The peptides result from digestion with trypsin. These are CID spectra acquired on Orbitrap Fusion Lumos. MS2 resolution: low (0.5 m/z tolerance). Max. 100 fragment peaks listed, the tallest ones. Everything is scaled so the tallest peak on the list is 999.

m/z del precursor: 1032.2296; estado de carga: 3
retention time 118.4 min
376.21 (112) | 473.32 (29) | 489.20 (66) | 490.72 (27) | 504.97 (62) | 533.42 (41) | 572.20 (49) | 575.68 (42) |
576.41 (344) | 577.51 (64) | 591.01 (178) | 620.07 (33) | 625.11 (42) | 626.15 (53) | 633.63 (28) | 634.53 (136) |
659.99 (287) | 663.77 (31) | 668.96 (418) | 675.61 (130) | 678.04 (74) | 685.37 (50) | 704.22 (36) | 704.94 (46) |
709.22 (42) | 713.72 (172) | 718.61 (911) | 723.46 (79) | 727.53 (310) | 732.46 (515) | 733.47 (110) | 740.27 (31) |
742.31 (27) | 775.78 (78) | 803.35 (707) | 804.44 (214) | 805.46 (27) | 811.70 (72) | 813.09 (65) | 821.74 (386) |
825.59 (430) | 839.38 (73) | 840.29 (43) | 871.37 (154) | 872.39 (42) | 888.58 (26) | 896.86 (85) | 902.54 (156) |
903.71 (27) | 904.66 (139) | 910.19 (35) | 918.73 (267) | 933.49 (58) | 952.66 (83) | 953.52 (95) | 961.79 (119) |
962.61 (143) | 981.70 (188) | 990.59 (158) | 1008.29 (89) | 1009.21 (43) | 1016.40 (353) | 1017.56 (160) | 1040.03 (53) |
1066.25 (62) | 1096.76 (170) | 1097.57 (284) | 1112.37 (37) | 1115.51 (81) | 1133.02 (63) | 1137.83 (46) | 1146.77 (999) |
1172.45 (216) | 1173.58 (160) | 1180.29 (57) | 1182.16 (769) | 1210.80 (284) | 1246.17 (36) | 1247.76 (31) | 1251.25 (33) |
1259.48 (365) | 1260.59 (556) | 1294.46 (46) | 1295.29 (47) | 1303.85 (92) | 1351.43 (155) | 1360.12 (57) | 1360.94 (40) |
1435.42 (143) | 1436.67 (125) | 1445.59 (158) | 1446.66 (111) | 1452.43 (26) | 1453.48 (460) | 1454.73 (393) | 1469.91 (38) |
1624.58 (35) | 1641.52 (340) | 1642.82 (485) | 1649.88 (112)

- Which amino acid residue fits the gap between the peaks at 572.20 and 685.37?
  Difference 113.17, in line with leucine or isoleucine (L/I) (residue mass 113.08).

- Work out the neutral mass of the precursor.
  (m/z − 1.00728) × 3 = 3093.667 Da.

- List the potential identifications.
  (tmt)-GWVLGEHGDSSVPVWSGVNVAGVSLK(tmt)
Probability correct: 99%
Close rivals: none

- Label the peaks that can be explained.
  y1	376.21
y2	489.20
b3	572.20
y3	576.41
y3 13C	577.51
b9++	591.01
b10++	634.53
b4	685.37
b12++	727.53
y5	732.46
y5 13C	733.47
b5	742.31
b13++	775.78
y6	803.35
y6 13C	804.44
y14++	821.74
b14++	825.59
b6	871.37
b6 13C	872.39
y7	902.54
y7 13C	903.71
b15++	918.73
b16++	961.79
b17++	990.59
b7	1008.29
b7 13C	1009.21
y8	1016.40
y8 13C	1017.56
b18++	1040.03
b19++	1096.76
y20++	1112.37
y9	1115.51
b20++	1146.77
y10	1172.45
y10 13C	1173.58
b9	1180.29
b21++	1182.16
b22++	1210.80
y11	1259.48
b23++	1260.59
b24++	1303.85
b25-NH3++ or b25-H2O++	1351.43
b25++	1360.12
b12-H2O	1435.42
y12	1445.59
y12 13C	1446.66
b12	1453.48
y14	1641.52
b14	1649.88